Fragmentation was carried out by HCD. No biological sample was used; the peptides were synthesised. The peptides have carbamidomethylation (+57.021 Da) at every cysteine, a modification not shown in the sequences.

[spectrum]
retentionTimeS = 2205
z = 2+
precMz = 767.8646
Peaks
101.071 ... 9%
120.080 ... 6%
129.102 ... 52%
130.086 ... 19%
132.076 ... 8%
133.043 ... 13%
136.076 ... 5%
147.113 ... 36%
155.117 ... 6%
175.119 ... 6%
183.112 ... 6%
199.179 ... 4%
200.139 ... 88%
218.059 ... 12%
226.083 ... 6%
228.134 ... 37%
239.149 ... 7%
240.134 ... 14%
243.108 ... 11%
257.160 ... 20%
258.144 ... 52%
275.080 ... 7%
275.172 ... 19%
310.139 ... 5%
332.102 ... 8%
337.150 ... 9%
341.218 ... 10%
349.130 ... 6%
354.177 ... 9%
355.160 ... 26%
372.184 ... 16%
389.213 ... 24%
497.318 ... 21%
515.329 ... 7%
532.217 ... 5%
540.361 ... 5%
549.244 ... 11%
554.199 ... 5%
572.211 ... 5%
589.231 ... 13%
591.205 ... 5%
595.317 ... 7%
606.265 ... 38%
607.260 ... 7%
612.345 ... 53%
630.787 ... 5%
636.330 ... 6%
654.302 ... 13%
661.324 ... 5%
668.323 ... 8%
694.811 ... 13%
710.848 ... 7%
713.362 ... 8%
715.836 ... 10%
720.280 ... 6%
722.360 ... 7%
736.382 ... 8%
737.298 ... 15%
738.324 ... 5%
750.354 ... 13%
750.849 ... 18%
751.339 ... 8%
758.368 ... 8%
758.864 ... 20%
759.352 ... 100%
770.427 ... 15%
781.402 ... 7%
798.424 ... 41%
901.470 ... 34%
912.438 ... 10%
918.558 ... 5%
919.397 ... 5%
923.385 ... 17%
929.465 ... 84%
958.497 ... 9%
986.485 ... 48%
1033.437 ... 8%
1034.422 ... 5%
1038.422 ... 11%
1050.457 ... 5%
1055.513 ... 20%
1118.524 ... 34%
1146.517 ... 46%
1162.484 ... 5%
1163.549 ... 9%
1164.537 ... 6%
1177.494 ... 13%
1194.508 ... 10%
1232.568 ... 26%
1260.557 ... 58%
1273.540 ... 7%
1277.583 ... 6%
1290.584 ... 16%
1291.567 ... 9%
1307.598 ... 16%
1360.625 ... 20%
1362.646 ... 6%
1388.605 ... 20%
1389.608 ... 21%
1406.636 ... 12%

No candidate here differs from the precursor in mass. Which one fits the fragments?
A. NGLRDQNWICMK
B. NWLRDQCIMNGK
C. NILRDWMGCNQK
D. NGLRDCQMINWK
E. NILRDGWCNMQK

Answer: C (NILRDWMGCNQK). Matches among the b and y ions: 4 for A, 4 for B, 22 for C, 4 for D and 16 for E.

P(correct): 0.99
Ions assigned: {"precursor-NH3++": 759.352, "a2+": 200.139, "b7+": 929.465, "b10+": 1260.557, "b5+": 612.345, "y1-H2O+": 129.102, "y2-NH3+": 258.144, "b8+": 986.485, "b9+": 1146.517, "b6+": 798.424, "y5+": 606.265, "b2+": 228.134, "y1+": 147.113, "a9+": 1118.524, "a7+": 901.470, "a10+": 1232.568, "y3+": 389.213, "b11+ M+1": 1389.608, "b4+": 497.318, "a11+": 1360.625, "y2-H2O+": 257.160, "precursor-H2O++": 758.864, "b11+": 1388.605, "y2+": 275.172, "y1-NH3+": 130.086, "y7+": 923.385, "y3-NH3+": 372.184, "y10+": 1307.598, "a6+": 770.427, "imm(C(cam))": 133.043, "y9-NH3+": 1177.494, "b11++": 694.811, "y10++": 654.302, "internal GC": 218.059, "internal NQ": 243.108, "y4+": 549.244, "y9+": 1194.508, "b3+": 341.218, "b7-NH3+": 912.438, "imm(Q)": 101.071, "a8+": 958.497, "internal GCN": 332.102, "b6-NH3+": 781.402, "internal CN": 275.080, "y11++": 710.848, "b5-NH3+": 595.317, "y6-NH3+": 720.280, "b10++": 630.787, "y4-NH3+": 532.217}